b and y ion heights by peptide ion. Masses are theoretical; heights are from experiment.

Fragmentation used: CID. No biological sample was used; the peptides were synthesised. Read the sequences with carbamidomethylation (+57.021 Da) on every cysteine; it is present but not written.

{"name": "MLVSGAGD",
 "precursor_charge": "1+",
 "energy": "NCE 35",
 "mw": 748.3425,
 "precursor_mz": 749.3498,
 "ms2": [[245.132,0.040,"b2"],[262.103,0.050,"y3"],[319.125,0.060,"y4"],[344.200,0.020,"b3"],[406.157,0.890,"y5"],[431.232,0.170,"b4"],[488.254,0.150,"b5"],[505.225,0.500,"y6"],[559.291,1.000,"b6"],[616.312,0.310,"b7"],[618.309,0.140,"y7"]]}

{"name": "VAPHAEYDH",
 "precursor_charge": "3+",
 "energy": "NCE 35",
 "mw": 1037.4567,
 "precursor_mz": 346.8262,
 "ms2": [[171.113,0.100,"b2"],[386.156,0.020,"y6++"],[434.167,0.010,"y3"],[434.683,1.000,"y7++"],[470.201,0.090,"y8++"]]}

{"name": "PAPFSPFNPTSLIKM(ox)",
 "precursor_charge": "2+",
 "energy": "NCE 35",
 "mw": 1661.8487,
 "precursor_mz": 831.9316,
 "ms2": [[294.148,0.070,"y2"],[407.232,0.020,"y3"],[413.218,0.020,"b4"],[500.250,0.060,"b5"],[520.316,0.020,"y4"],[582.310,0.030,"y10++"],[607.348,0.060,"y5"],[625.826,0.060,"y11++"],[708.396,0.020,"y6"],[744.372,0.050,"b7"],[747.887,1.000,"y13++"],[749.409,0.020,"b14++"],[783.405,0.030,"y14++"],[805.449,0.150,"y7"],[858.414,0.030,"b8"],[919.492,0.060,"y8"],[1143.547,0.020,"b11"],[1163.613,0.170,"y10"],[1250.645,0.080,"y11"],[1256.631,0.040,"b12"],[1369.715,0.060,"b13"],[1494.766,0.030,"y13"]]}

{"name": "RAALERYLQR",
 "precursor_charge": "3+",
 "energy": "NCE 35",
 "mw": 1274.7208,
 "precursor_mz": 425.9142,
 "ms2": [[175.119,0.240,"y1"],[208.634,0.020,"y3++"],[228.146,0.060,"b2"],[271.158,0.140,"b5++"],[290.166,0.040,"y4++"],[303.178,0.200,"y2"],[349.209,0.590,"b6++"],[368.217,0.040,"y5++"],[412.267,0.060,"b4"],[416.262,0.420,"y3"],[430.741,0.160,"b7++"],[487.283,0.400,"b8++"],[489.280,0.040,"y7++"],[524.799,0.030,"y8++"],[551.312,1.000,"b9++"],[560.317,0.200,"y9++"],[579.325,0.490,"y4"],[860.474,0.010,"b7"],[973.558,0.010,"b8"]]}

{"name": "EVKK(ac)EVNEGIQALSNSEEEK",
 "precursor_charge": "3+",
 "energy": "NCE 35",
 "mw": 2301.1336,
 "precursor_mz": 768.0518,
 "ms2": [[276.155,0.030,"y2"],[357.213,0.020,"b3"],[405.198,0.060,"y3"],[411.677,0.010,"y7++"],[468.219,0.040,"y8++"],[499.761,0.010,"b8++"],[503.738,0.020,"y9++"],[527.319,0.080,"b4"],[528.272,0.060,"b9++"],[534.241,0.120,"y4"],[567.767,0.210,"y10++"],[584.814,0.260,"b10++"],[621.273,0.170,"y5"],[624.309,0.020,"y11++"],[648.843,0.330,"b11++"],[652.820,0.020,"y12++"],[656.361,0.030,"b5"],[684.362,0.510,"b12++"],[717.341,0.060,"y13++"],[735.316,0.430,"y6"],[740.904,1.000,"b13++"],[755.430,0.070,"b6"],[784.420,0.190,"b14++"],[822.348,0.890,"y7"],[823.897,0.060,"y15++"],[841.441,0.110,"b15++"],[869.473,0.020,"b7"],[884.957,0.180,"b16++"],[888.418,0.020,"y16++"],[935.432,0.520,"y8"],[949.479,0.220,"b17++"],[973.471,0.030,"y17++"],[998.515,0.030,"b8"],[1006.469,0.360,"y9"],[1014.000,0.230,"b18++"],[1037.519,0.080,"y18++"],[1055.537,0.050,"b9"],[1078.521,0.280,"b19++"],[1134.527,0.310,"y10"],[1168.621,0.160,"b10"],[1247.611,0.010,"y11"],[1296.679,0.020,"b11"],[1304.633,0.020,"y12"],[1367.717,0.010,"b12"]]}

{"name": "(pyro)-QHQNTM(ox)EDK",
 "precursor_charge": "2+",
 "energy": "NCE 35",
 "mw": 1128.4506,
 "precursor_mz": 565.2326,
 "ms2": [[246.104,0.020,"b4++"],[249.098,0.630,"b2"],[262.140,0.290,"y2"],[296.627,0.100,"b5++"],[370.145,0.030,"b6++"],[377.157,0.300,"b3"],[391.182,0.180,"y3"],[441.187,0.190,"y7++"],[491.200,0.630,"b4"],[492.180,0.240,"b8++"],[509.717,0.310,"y8++"],[538.218,1.000,"y4"],[592.247,0.030,"b5"],[639.265,0.600,"y5"],[739.283,0.150,"b6"],[753.308,0.840,"y6"],[868.325,0.630,"b7"],[881.367,0.380,"y7"],[983.352,0.170,"b8"]]}